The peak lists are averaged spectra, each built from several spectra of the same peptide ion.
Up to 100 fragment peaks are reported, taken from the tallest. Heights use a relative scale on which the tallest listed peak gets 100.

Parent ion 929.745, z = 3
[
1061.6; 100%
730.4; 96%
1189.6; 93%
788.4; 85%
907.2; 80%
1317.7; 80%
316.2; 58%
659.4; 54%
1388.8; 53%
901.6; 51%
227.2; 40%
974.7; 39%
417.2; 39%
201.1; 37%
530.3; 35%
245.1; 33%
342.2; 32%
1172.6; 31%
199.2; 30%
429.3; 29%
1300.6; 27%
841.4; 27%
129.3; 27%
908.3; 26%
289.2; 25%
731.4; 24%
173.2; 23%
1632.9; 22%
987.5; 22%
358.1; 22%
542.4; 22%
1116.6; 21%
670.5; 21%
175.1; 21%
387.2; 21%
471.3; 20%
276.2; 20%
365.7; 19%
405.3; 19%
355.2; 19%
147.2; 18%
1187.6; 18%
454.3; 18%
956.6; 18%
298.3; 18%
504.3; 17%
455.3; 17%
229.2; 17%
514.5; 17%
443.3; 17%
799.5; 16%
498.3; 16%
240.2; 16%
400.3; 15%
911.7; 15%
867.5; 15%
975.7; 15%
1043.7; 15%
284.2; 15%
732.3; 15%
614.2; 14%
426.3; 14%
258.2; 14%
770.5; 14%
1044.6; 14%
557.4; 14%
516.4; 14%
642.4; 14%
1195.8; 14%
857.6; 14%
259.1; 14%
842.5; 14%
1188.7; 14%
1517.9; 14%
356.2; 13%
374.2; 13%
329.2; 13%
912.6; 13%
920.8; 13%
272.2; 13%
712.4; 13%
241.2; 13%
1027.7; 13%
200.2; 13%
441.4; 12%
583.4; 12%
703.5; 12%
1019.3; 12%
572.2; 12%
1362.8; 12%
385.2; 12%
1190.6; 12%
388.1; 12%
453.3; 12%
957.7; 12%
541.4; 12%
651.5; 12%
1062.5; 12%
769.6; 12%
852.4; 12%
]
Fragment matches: {"730.4": "y6", "316.2": "b3", "201.1": "b2", "429.3": "b4", "841.4": "y7-NH3", "731.4": "y6 M+1", "173.2": "a2", "987.5": "y8", "1116.6": "y9", "387.2": "y3-H2O", "276.2": "y2", "365.7": "y6++", "405.3": "y3", "147.2": "y1", "1187.6": "y10", "956.6": "b18-H2O++", "504.3": "y4", "799.5": "b8", "498.3": "b5-H2O", "614.2": "b12++", "258.2": "y2-H2O", "516.4": "b5", "842.5": "y7-NH3 M+1", "1188.7": "y10 M+1", "712.4": "y6-H2O", "852.4": "b9-H2O"}
Possible peptides:
#1 SLDLSPDAAVEEEDEAEEQPEVEEK, 99%
Theoretical neutral mass: 2786.2142 Da; Explained intensity: 26%; Bonds covered: 14 of 24; Order not fixed by the main ion series: S1-L2, P6-A8, A9-E12, E13-E15, E18-Q19, P20-E21

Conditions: This one is from Zea mays. The data were collected using HCD fragmentation. Expect fragment mass errors of up to 0.5 m/z.